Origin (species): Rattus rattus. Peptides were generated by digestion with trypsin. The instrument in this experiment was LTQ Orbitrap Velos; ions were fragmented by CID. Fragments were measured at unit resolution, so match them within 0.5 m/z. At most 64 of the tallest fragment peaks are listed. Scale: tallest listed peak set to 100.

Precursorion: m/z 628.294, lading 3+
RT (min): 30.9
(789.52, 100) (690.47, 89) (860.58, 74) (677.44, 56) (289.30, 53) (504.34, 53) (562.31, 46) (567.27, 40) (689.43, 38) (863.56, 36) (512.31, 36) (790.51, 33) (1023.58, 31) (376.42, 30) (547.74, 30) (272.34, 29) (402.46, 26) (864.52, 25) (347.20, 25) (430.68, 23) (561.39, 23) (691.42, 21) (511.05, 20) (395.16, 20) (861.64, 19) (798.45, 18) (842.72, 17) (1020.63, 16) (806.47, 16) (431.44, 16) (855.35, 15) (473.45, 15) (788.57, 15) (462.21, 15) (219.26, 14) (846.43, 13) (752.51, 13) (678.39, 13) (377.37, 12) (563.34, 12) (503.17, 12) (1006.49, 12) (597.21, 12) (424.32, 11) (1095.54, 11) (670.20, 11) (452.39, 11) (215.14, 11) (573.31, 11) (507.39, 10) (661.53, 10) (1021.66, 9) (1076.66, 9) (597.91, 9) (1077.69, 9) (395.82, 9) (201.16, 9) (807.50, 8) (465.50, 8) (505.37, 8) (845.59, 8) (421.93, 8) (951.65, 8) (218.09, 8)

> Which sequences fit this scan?
1) [iTRAQ8plex]-AQGEVAC[Carbamidomethyl]GEDC[Carbamidomethyl]LNR (99%)

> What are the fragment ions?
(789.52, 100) [b5] (690.47, 89) [b4 or y12++] (860.58, 74) [b6] (677.44, 56) [y5] (289.30, 53) [y2] (504.34, 53) [b2] (562.31, 46) [y4] (567.27, 40) [n/a] (689.43, 38) [n/a] (863.56, 36) [y7] (512.31, 36) [y8++] (790.51, 33) [b5 isotope] (1023.58, 31) [y8] (376.42, 30) [b1] (547.74, 30) [y9++] (272.34, 29) [n/a] (402.46, 26) [y3] (864.52, 25) [y7 isotope] (347.20, 25) [n/a] (430.68, 23) [n/a] (561.39, 23) [b3] (691.42, 21) [n/a] (511.05, 20) [b7++] (395.16, 20) [n/a] (861.64, 19) [b6 isotope] (798.45, 18) [n/a] (842.72, 17) [n/a] (1020.63, 16) [b7] (806.47, 16) [y6] (431.44, 16) [n/a] (855.35, 15) [b13++] (473.45, 15) [n/a] (788.57, 15) [n/a] (462.21, 15) [n/a] (219.26, 14) [n/a] (846.43, 13) [n/a] (752.51, 13) [n/a] (678.39, 13) [y5 isotope] (377.37, 12) [n/a] (563.34, 12) [y4 isotope] (503.17, 12) [n/a] (1006.49, 12) [n/a] (597.21, 12) [n/a] (424.32, 11) [n/a] (1095.54, 11) [n/a] (670.20, 11) [n/a] (452.39, 11) [n/a] (215.14, 11) [n/a] (573.31, 11) [n/a] (507.39, 10) [n/a] (661.53, 10) [b10++] (1021.66, 9) [b7 isotope] (1076.66, 9) [n/a] (597.91, 9) [n/a] (1077.69, 9) [n/a] (395.82, 9) [n/a] (201.16, 9) [n/a] (807.50, 8) [y6 isotope] (465.50, 8) [n/a] (505.37, 8) [b2 isotope] (845.59, 8) [n/a] (421.93, 8) [n/a] (951.65, 8) [n/a] (218.09, 8) [n/a]

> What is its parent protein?
[histone H3]-lysine(36) N-trimethyltransferase (Setd2, A0A8I6AUV5, Rattus norvegicus), residues 1482 to 1495 (shared; other genes: 1).

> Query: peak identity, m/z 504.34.
The ion b2 gives the peak at m/z 504.34; it corresponds to the first 2 residues (AQ), charge 1+.

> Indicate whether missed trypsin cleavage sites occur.
Missed cleavages: none.

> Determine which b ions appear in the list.
b1, b2, b3, b5, b6, b7, b10 and b13.